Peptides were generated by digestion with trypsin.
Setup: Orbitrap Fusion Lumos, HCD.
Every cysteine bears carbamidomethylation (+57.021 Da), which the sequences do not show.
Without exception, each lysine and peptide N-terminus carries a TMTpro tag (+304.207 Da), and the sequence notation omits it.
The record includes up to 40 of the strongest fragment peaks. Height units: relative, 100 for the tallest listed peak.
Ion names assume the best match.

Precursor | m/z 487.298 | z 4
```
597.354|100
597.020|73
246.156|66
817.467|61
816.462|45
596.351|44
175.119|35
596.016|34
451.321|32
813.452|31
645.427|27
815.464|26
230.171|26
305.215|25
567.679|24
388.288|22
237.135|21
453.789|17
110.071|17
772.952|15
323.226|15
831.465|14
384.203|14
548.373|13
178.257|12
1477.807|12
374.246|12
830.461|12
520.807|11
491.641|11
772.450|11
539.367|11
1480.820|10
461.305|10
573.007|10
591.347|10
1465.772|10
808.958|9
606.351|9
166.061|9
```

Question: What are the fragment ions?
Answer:
175.119 y(1)
246.156 y(2)
453.789 y(5)(2+)
520.807 b(4)(2+)
491.641 b(5)(3+)
567.679 b(7)(3+)
305.215 intact tag

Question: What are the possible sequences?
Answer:
1. KMGDKVEAR	confident, 98%

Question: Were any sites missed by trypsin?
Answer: Count: 2. Location: after K1 and K5.

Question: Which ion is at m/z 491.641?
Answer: At m/z 491.641 the ion is b(5)(3+), which denotes the first 5 residues (KMGDK), charge 3+.

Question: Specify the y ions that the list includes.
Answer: y1, y2 and y5.